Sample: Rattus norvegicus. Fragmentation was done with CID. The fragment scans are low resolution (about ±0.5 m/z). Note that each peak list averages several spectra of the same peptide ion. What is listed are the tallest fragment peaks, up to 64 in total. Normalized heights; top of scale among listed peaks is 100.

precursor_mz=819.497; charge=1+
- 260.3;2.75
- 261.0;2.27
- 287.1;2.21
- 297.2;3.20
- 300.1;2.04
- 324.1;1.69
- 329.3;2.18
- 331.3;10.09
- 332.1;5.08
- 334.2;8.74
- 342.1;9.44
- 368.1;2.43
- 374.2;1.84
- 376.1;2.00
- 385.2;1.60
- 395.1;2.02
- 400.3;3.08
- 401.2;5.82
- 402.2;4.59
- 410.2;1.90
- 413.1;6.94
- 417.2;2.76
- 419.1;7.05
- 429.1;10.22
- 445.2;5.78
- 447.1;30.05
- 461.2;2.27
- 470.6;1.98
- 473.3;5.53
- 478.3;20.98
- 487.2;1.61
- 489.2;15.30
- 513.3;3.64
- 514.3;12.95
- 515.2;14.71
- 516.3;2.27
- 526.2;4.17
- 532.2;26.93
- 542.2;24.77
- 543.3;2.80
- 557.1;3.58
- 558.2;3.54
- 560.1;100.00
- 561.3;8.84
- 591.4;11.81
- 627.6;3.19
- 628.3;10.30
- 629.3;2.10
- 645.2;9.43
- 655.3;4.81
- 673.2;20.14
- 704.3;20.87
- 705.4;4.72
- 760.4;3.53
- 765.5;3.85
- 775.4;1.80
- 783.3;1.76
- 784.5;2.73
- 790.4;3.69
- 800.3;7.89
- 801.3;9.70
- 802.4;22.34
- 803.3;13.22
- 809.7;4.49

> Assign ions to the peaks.
331.3: y3 +AIK; 478.3: y4 +F; 591.4: y5 +I; 704.3: y6 +I; 342.1: b3 +DII; 489.2: b4 +F; 560.1: b5 +A; 673.2: b6 +I; 542.2: b5-H2O; 532.2: a5; 645.2: a6; 801.3: parent-H2O; 802.4: parent-NH3; 543.3: b5-H2O iso1; 705.4: y6 iso1

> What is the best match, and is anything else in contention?
#1 DIIFAIK - almost certain

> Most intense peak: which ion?
Peak m/z 560.1 -> b5: the first 5 residues (DIIFA), charge 1+.

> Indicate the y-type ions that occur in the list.
y3, y4, y5 and y6.

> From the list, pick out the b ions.
b3, b4, b5 and b6.

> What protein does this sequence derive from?
Pyruvate dehydrogenase E1 component subunit beta, mitochondrial (Pdhb, P49432), residues 348 to 354.